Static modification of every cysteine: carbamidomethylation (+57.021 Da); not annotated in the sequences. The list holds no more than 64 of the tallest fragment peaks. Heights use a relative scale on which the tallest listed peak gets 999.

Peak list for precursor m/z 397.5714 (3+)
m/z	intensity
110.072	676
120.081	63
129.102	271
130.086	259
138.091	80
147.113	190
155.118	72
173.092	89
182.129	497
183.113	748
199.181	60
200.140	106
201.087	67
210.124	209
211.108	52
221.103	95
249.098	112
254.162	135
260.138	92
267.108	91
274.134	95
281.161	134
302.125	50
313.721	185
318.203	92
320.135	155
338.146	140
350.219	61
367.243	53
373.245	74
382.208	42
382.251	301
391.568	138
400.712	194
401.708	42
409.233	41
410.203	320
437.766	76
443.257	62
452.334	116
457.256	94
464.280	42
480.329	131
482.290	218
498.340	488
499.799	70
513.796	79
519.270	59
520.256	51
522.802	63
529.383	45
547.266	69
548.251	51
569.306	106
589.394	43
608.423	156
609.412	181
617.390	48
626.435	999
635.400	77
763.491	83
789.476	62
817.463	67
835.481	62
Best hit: QVAEHPRLLK
Estimated probability: 0.99
Could also be: none found
Chemical formula: C53H91N17O14; Calculated monoisotopic mass: 1189.6931 Da; Precursor error: -0.6 ppm; Source protein: N-acetylgalactosamine kinase (GALK2, Q01415); Neutral mass: 1189.692 Da
Peak annotations:
- y5, 626.435
- imm. H, 110.072
- b4-18, 410.203
- y6^2+, 382.251
- y1-18, 129.102
- y1-17, 130.086
- y8^2+, 482.290
- b2-18, 210.124
- b7-18^2+, 400.712
- y1, 147.113
- y5^2+, 313.721
- y5-17, 609.412
- int. AEH-18, 320.135
- int. AEH, 338.146
- prec-18^3+, 391.568
- int. PR, 254.162
- b3-18, 281.161
- int. PRLL, 480.329
- int. EH-18, 249.098
- a2, 200.140
- b5-18^2+, 274.134
- b8-18^2+, 457.256
- int. EH, 267.108
- int. AE-28, 173.092
- y6, 763.491
- b9-18^2+, 513.796
- y7-18^2+, 437.766
- b5-18, 547.266
- int. AE, 201.087
- b9^2+, 522.802
- int. PRL, 367.243
- b2-17, 211.108
- b5-17, 548.251
- y4, 529.383

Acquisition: Sampled organism(s): Homo sapiens. Fragmentation: HCD.